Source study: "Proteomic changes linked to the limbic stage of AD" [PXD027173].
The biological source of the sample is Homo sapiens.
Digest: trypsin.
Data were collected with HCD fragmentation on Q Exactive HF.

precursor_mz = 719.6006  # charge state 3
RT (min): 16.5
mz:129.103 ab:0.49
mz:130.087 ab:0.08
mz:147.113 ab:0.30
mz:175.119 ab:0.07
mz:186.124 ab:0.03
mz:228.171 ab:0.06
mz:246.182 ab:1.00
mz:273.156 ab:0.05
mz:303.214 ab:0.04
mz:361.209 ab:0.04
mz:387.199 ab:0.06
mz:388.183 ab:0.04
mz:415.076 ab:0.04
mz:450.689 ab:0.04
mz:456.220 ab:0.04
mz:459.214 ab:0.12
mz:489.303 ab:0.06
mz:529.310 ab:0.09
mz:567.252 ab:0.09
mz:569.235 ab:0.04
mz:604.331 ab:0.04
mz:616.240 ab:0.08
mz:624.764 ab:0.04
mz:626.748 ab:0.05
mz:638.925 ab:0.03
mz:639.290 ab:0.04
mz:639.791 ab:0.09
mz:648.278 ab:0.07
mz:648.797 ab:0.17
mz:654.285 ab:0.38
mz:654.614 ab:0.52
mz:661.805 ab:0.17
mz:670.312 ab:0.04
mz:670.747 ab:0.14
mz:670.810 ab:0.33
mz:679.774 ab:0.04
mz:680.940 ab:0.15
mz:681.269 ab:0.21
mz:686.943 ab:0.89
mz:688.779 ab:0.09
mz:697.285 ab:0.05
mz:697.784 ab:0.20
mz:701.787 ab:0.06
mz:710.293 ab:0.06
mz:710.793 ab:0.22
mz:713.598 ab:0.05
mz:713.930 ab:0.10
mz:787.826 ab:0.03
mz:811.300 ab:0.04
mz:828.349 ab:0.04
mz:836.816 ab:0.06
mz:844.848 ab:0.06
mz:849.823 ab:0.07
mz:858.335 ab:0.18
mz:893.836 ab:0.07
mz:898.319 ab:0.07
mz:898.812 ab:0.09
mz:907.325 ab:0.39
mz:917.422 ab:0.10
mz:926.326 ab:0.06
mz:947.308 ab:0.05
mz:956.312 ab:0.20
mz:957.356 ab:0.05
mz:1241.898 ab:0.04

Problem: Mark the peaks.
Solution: y1 = 147.11, y2 = 246.18, y3 = 361.21, y4 = 489.30, y5 = 604.33, y7++ = 450.69, y10++ = 616.24, b3 = 273.16, b4 = 387.20, b7 = 811.30, b8 = 926.33, b16++ = 956.31, y1-H2O = 129.10, y1-NH3 = 130.09, y2-H2O = 228.17, y8-H3PO4 = 917.42, y8-H3PO4++ = 459.21, y10-H3PO4++ = 567.25, y11-H3PO4++ = 624.76, y14-H3PO4++ = 836.82, y15-H3PO4++ = 893.84, b5-H3PO4 = 456.22, b8-H3PO4 = 828.35, b16-H3PO4++ = 907.33, b16-H2O++ = 947.31, precursor-H3PO4+++ = 686.94, precursor-H2O+++ = 713.60, precursor-NH3+++ = 713.93, internal GK = 186.12

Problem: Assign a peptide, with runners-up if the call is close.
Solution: SGKNS[Phospho]QEDSEDS[Phospho]EDKDVK, very strong

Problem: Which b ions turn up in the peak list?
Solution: b3, b4, b7, b8 and b16.

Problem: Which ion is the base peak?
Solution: Peak m/z 246.182 -> y2: the last 2 residues (VK), charge 1+.

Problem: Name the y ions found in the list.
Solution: y1, y2, y3, y4, y5, y7 and y10.

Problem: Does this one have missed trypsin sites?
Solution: 2 missed, following K3 and K15.